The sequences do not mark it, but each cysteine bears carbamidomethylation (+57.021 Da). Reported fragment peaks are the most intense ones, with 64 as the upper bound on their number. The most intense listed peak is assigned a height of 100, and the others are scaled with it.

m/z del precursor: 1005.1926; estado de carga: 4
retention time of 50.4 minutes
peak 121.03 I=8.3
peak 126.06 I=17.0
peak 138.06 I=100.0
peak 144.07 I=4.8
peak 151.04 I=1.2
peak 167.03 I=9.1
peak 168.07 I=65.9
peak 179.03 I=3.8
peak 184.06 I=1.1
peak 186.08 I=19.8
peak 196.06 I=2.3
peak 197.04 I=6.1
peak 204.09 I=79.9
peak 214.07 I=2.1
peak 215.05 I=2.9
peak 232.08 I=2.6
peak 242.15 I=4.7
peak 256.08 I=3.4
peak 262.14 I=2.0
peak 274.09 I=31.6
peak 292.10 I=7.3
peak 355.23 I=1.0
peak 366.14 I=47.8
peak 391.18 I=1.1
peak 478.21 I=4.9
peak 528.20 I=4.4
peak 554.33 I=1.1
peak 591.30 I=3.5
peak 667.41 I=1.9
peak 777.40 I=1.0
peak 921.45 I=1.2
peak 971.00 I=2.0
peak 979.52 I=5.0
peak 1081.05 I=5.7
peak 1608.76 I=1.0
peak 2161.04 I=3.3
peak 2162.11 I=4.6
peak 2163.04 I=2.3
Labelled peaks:
- y2 +DK, 262.14
- y3 +E, 391.18
- y4 +S, 478.21
- y5 +L, 591.30
- y7 +SV, 777.40
- y9 +GS, 921.45
- b2 +LQ, 242.15
- b3 +L, 355.23
- b5 +QA, 554.33
- b6 +L, 667.41
- HexNAc fragment oxonium, 138.06
- HexNAc fragment oxonium, 144.07
- HexNAc-2H2O oxonium, 168.07
- HexNAc-H2O oxonium, 186.08
- HexNAc oxonium, 204.09
- NeuAc-H2O oxonium, 274.09
- NeuAc oxonium, 292.10
- HexHexNAc oxonium, 366.14
- Hex2HexNAc oxonium, 528.20
- Y0^2, 979.52
- Y1^2, 1081.05
Proposed peptides:
1. LQLQALQQNGSSVLSEDK carrying about 2060 Da of N-glycan of unsettled composition: 0.90
Measured neutral mass: 4016.741 Da

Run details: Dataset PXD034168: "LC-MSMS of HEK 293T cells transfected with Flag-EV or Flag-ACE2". Sample organism: Homo sapiens. Conditions of this sample: strain: HEK293T; material: cell lysate; genotype: Flag-ACE2 overexpression; treatment: bait: Flag-ACE2; extract: anti-FLAG M2 immunoprecipitation, whole gel lane. Peptides were generated by digestion with trypsin. Acquisition: HCD on Q Exactive HF.